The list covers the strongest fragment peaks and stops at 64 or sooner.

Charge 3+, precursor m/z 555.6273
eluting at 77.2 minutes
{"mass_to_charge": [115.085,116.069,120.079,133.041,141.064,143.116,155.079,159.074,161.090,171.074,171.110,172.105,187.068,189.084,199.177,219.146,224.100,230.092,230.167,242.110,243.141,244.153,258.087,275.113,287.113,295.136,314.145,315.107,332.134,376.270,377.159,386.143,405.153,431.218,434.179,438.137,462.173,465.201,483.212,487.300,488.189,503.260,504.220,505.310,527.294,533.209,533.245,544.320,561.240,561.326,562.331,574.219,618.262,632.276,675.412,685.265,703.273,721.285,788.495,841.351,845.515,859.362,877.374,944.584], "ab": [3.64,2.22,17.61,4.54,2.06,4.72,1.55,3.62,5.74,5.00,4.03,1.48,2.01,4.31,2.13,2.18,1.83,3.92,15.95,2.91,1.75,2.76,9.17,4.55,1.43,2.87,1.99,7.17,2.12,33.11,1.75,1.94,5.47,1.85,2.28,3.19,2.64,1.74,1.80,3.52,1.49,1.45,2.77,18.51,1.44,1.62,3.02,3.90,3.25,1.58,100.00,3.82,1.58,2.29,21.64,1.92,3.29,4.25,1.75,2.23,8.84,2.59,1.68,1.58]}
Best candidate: TSAGPC[Carbamidomethyl]FVGLLGEK[TMT6plex] [99%]
PTMs: carbamidomethylation on C6 and a TMT 6/10/11-plex tag on K14; Chemical formula: C71[13C]4H122N17[15N]O22S; Theoretical neutral mass: 1663.8806 Da; Share of listed intensity explained: 84%; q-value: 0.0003; Protein's organism: Mus musculus; Residues whose order the peaks leave open: T1-S2, A3-C6
Marked peaks: 562.331: y3, 376.270: y1, 675.412: y4, 505.310: y2, 120.079: F immonium, 230.167: cleaved tag, 258.087: int(PC[Carbamidomethyl]), 845.515: y6, 315.107: int(GPC[Carbamidomethyl]), 161.090: a2, 405.153: int(PC[Carbamidomethyl]F), 171.074: b2-H2O, 143.116: int(GL-CO), 133.041: C(cam) immonium, 189.084: b2, 721.285: b7, 171.110: int(GL), 230.092: int(PC[Carbamidomethyl]-CO), 544.320: y3-H2O, 574.219: b6, 159.074: int(SA), 487.300: y2-H2O, 703.273: b7-H2O, 561.240: int(PC[Carbamidomethyl]FVG), 242.110: b3-H2O, 504.220: int(PC[Carbamidomethyl]FV), 244.153: y2-H2O²⁺, 462.173: int(GPC[Carbamidomethyl]F), 859.362: b9-H2O, 141.064: int(SA-H2O), 187.068: int(GE), 386.143: int(AGPC[Carbamidomethyl]), 788.495: y5, 877.374: b9, 944.584: y7, 155.079: int(GP)

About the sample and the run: The specimen is from Mus musculus. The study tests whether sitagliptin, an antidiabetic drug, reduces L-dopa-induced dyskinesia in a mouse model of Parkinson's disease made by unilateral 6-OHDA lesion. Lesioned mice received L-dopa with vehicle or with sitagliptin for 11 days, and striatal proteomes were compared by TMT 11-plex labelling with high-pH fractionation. Sample details: run type: fraction series; material: striatum; mixed conditions: vehicle + L-dopa and sitagliptin + L-dopa; fraction: fraction 01. Digested with trypsin. Instrument used: Orbitrap Exploris 240. Fragmentation used: HCD.